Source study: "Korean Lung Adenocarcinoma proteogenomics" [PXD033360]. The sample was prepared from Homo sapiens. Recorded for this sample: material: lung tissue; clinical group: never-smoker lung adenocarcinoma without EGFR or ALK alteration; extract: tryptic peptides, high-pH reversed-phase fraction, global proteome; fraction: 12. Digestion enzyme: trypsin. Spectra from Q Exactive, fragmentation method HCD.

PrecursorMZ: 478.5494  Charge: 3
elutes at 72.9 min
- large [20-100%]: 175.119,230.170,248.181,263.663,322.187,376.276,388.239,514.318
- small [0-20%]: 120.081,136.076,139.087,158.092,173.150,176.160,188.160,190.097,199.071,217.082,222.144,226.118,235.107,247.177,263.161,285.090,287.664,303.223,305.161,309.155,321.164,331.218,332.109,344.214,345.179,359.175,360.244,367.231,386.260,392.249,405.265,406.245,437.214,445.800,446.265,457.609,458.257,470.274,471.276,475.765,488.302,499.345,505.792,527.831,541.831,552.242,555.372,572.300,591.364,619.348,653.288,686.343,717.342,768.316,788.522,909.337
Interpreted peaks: y1+ = 175.119, y2+ = 322.187, y3+ = 437.214, y4+ = 552.242, y5+ = 653.288, y6+ = 768.316, b1+ = 331.218, b2+ = 388.239, y1-NH3+ = 158.092, y2-NH3+ = 305.161, b5-CH4SO+ = 717.342, a1+ = 303.223, a2+ = 360.244, internal DTD = 332.109, F immonium = 120.081, tag ion = 230.170
Matches:
  (+229.16)-TGMM(+15.99)DTDDFR 0.50
  (+229.16)-TGM(+15.99)MDTDDFR 0.40
Localization is not certain.
Neutral mass: 1432.626 Da